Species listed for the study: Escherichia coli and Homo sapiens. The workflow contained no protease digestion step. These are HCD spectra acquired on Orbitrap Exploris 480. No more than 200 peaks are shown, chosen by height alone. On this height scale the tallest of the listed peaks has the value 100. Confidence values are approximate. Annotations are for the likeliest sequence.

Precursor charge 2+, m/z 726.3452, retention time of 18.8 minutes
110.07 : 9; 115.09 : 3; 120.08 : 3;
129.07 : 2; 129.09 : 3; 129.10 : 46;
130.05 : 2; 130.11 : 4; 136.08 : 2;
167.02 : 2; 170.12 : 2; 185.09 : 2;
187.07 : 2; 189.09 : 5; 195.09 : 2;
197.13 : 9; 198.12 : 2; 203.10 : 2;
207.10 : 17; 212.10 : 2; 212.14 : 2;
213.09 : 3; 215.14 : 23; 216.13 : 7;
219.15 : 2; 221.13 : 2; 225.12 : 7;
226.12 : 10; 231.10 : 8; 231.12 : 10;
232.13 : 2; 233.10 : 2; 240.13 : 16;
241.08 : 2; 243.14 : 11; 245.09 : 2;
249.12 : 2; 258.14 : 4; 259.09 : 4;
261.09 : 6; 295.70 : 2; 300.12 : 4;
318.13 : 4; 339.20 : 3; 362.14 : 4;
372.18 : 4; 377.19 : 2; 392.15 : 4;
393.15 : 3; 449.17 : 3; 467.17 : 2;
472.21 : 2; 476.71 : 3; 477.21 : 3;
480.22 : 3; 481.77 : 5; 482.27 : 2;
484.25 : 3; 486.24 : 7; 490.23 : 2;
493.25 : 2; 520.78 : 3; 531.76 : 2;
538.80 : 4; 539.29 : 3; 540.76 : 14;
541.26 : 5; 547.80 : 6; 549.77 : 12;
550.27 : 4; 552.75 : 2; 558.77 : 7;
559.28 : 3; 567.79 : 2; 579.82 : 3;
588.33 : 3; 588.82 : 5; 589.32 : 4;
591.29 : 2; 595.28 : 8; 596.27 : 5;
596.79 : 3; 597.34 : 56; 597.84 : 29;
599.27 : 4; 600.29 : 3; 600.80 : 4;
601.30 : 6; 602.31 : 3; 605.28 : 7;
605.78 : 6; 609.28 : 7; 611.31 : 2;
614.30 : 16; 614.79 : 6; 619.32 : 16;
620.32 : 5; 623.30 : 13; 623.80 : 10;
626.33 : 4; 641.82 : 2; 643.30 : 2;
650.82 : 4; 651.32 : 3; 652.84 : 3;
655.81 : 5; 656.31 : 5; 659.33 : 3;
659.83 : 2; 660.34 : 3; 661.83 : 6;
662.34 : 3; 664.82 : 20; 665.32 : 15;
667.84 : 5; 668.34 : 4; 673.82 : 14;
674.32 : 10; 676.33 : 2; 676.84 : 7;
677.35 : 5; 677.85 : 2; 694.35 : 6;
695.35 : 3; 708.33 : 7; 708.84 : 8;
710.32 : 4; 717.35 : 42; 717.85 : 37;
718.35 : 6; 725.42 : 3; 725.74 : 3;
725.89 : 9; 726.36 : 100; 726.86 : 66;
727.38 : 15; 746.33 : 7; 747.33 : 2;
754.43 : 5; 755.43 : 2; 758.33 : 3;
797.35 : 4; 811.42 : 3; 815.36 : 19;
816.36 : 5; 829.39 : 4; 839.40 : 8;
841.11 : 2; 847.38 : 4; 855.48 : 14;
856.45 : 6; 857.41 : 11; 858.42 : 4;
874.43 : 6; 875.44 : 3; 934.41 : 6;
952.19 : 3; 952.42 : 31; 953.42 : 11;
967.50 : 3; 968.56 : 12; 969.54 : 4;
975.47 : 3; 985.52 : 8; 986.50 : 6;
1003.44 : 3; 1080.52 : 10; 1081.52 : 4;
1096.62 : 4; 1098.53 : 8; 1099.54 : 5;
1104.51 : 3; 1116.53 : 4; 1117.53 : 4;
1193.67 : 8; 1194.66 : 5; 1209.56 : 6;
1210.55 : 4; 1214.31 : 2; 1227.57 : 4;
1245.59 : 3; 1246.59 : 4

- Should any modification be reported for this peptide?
  No, there is none to report.

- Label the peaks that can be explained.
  {"717.35": "p-H2O++", "717.85": "p-H2O++ iso1", "952.42": "y8", "215.14": "a2", "664.82": "b11-H2O++", "815.36": "y7", "207.10": "y2", "619.32": "b5-H2O", "614.30": "b10-H2O++", "240.13": "internal-EK-H2O", "665.32": "b11-H2O++ iso1", "673.82": "b11++", "540.76": "y9++", "623.30": "b10++", "549.77": "b9-H2O++", "243.14": "b2", "857.41": "b7", "953.42": "y8 iso1", "1080.52": "y9", "674.32": "b11++ iso1", "623.80": "b10++ iso1", "110.07": "Imm-H", "985.52": "b8", "595.28": "y5", "231.10": "internal-ET", "839.40": "b7-H2O", "1098.53": "b9-H2O", "605.28": "y10++", "225.12": "b2-H2O", "558.77": "b9++", "718.35": "p-H2O++ iso2", "614.79": "b10-H2O++ iso1", "605.78": "y10++ iso1", "1209.56": "y10", "694.35": "b6", "661.83": "y11++", "261.09": "internal-ME", "934.41": "y8-H2O", "189.09": "y2-H2O", "816.36": "y7 iso1", "596.27": "y10-H2O++", "541.26": "y9++ iso1", "1116.53": "b9", "1117.53": "b9 iso1", "1227.57": "b10-H2O", "1081.52": "y9 iso1", "1246.59": "b10 iso1", "362.14": "internal-MET", "318.13": "y3-H2O", "550.27": "b9-H2O++ iso1", "258.14": "internal-EK", "372.18": "b3", "797.35": "y7-H2O", "858.42": "b7 iso1", "476.71": "y8++", "477.21": "y8++ iso1", "1245.59": "b10", "213.09": "internal-ET-H2O", "967.50": "b8-H2O", "480.22": "internal-GYKM", "484.25": "b8-H2O++", "758.33": "y6", "449.17": "y4-H2O", "233.10": "internal-ME-CO", "493.25": "b8++", "482.27": "b4-H2O", "531.76": "y9-H2O++", "467.17": "y4", "195.09": "internal-HG", "203.10": "internal-ET-CO", "136.08": "Imm-Y"}

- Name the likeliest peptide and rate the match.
  1. ELEKHGYKMETS, probability 0.99

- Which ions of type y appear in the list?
  y2, y4, y5, y6, y7, y8, y9, y10 and y11.

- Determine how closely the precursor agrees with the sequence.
  Theory gives m/z 726.3454; the error is then -0.3 ppm.

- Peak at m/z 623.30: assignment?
  m/z 623.30 = b10++; the first 10 residues (ELEKHGYKME), charge 2+.

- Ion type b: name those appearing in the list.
  b2, b3, b6, b7, b8, b9, b10 and b11.